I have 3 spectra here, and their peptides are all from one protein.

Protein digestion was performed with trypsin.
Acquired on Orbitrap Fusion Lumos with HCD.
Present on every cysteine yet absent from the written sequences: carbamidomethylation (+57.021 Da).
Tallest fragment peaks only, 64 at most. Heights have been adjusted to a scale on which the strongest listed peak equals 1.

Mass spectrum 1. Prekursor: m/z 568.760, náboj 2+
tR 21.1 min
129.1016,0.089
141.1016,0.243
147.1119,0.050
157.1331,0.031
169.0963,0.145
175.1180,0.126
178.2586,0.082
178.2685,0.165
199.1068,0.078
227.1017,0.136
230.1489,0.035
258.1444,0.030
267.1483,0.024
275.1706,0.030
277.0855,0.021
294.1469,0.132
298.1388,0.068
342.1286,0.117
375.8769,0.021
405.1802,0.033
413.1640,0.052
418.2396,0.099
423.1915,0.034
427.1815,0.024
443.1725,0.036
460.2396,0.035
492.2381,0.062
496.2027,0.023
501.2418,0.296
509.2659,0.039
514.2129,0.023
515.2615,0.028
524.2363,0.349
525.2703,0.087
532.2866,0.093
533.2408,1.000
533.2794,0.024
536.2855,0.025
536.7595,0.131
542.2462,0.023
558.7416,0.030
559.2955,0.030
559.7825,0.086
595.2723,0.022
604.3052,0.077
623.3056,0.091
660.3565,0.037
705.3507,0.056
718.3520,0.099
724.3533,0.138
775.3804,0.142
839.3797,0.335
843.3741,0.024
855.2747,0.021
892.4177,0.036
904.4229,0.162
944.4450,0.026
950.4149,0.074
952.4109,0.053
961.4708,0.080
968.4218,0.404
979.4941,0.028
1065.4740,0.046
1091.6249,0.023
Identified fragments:
147.1119 y1
294.1469 y2
423.1915 y3
524.2363 y4
623.3056 y5
724.3533 y6
839.3797 y7
968.4218 y8
1065.4740 y9
533.2408 y9(2+)
169.0963 b2
298.1388 b3
413.1640 b4
514.2129 b5
843.3741 b8
129.1016 y1-H2O
230.1489 y2-CH4SO
405.1802 y3-H2O
460.2396 y4-CH4SO
660.3565 y6-CH4SO
775.3804 y7-CH4SO
904.4229 y8-CH4SO
950.4149 y8-H2O
501.2418 y9-CH4SO(2+)
496.2027 b5-H2O
595.2723 b6-H2O
141.1016 a2
536.7595 p-CH4SO(2+)
199.1068 internal-PE-CO
227.1017 internal-PE
277.0855 internal-EM(ox)
342.1286 internal-PED
443.1725 internal-PEDT
542.2462 internal-PEDTV
Putative peptide: APEDTVTEM(ox)K (confidence 99%)

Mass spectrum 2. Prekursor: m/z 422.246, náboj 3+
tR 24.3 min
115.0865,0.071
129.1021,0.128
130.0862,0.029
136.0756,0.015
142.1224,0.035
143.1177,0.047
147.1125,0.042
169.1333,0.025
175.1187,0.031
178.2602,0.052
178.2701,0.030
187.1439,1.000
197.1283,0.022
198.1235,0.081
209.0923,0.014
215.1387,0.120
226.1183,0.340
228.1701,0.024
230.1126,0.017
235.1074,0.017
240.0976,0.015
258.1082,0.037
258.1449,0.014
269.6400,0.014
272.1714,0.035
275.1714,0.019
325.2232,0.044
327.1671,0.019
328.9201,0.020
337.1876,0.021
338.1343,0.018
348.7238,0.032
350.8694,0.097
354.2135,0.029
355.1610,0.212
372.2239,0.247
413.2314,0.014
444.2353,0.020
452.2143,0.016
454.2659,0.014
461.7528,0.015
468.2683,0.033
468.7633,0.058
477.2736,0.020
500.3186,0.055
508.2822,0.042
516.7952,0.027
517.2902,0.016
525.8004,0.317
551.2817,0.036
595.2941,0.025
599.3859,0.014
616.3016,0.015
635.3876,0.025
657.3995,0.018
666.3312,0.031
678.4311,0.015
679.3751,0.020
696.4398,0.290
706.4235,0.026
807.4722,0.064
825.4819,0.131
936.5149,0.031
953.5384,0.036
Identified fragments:
147.1125 y1
275.1714 y2
372.2239 y3
500.3186 y4
599.3859 y5
696.4398 y6
348.7238 y6(2+)
825.4819 y7
953.5384 y8
477.2736 y8(2+)
525.8004 y9(2+)
350.8694 y9(3+)
215.1387 b2
129.1021 y1-H2O
130.0862 y1-NH3
258.1449 y2-NH3
354.2135 y3-H2O
807.4722 y7-H2O
936.5149 y8-NH3
468.2683 y8-H2O(2+)
468.7633 y8-NH3(2+)
516.7952 y9-H2O(2+)
517.2902 y9-NH3(2+)
197.1283 b2-H2O
551.2817 b5-H2O
187.1439 a2
198.1235 internal-PQ-CO
226.1183 internal-PQ
228.1701 internal-VK
230.1126 internal-QE-CO
240.0976 internal-QE-H2O
258.1082 internal-QE
325.2232 internal-PVK
355.1610 internal-PQE
452.2143 internal-PQEP
454.2659 internal-EPVK
679.3751 internal-PQEPVK
Putative peptide: TLPQEPVKPQK (confidence 99%)

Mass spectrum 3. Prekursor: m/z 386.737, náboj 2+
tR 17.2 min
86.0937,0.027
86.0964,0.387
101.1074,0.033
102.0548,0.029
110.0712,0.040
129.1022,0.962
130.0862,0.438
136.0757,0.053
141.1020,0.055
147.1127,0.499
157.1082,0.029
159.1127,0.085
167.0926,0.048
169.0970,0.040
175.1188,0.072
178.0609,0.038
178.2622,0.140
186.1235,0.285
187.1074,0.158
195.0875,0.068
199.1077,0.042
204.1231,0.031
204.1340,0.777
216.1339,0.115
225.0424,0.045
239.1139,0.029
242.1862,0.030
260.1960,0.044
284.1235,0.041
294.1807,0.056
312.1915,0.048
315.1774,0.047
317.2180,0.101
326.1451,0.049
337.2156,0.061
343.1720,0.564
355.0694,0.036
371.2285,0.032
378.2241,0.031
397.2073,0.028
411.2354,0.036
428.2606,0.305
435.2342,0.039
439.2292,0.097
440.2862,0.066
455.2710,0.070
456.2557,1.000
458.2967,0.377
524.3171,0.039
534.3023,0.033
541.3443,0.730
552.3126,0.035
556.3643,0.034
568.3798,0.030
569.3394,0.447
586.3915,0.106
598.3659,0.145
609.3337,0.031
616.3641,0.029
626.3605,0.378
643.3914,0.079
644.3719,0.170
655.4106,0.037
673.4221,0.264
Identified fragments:
147.1127 y1
204.1340 y2
317.2180 y3
616.3641 y6
343.1720 b3
456.2557 b4
569.3394 b5
626.3605 b6
129.1022 y1-H2O
130.0862 y1-NH3
186.1235 y2-H2O
187.1074 y2-NH3
326.1451 b3-NH3
439.2292 b4-NH3
552.3126 b5-NH3
609.3337 b6-NH3
315.1774 a3
428.2606 a4
541.3443 a5
598.3659 a6
378.2241 p-NH3(2+)
86.0964 Imm-L/I
101.1074 Imm-K
102.0548 Imm-E
Putative peptide: RGEIIGK (confidence 99%)

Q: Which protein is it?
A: Microtubule associated protein 1A (MAP1A, A0A096NSP2, Papio anubis).